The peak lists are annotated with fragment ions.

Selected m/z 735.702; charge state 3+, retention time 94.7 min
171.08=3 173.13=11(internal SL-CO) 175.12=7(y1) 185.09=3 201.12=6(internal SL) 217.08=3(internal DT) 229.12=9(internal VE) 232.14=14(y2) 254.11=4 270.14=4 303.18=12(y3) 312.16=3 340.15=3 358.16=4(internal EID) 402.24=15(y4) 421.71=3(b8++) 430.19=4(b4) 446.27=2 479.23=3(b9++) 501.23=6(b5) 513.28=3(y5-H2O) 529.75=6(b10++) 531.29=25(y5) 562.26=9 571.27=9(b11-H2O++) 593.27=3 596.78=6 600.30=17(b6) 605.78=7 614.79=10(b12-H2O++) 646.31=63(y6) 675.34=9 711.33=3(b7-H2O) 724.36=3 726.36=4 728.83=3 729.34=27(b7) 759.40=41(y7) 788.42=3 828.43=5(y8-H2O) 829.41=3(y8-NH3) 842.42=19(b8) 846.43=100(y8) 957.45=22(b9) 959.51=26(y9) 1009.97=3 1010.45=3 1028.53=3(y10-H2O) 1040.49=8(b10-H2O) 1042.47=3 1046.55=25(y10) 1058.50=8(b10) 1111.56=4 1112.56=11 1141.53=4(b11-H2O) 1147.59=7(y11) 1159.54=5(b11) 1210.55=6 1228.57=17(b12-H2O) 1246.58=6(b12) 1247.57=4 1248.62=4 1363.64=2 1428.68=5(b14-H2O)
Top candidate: KADDAVEIDTTSLSIDEVAGR (prob. 0.99)
Mods: none
Monoisotopic mass: 2204.0808 Da
Share of listed intensity explained: 84%
Cleavages seen: 17 of 20
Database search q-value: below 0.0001
Protein: Cytidylate kinase (cmk, A0ABM5LY80)
Location: 194-214
Taxon: Bacillus atrophaeus
Precursor neutral mass: 2204.084 Da

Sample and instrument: The biological source of the sample is Bacillus atrophaeus ATCC 9372. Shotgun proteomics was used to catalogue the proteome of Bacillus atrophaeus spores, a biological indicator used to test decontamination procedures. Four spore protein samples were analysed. Sample conditions: strain: ATCC 9372; material: spores; extract: SDS-PAGE single band, trypsin digest. Proteolysis: trypsin. MS used: Q Exactive HF.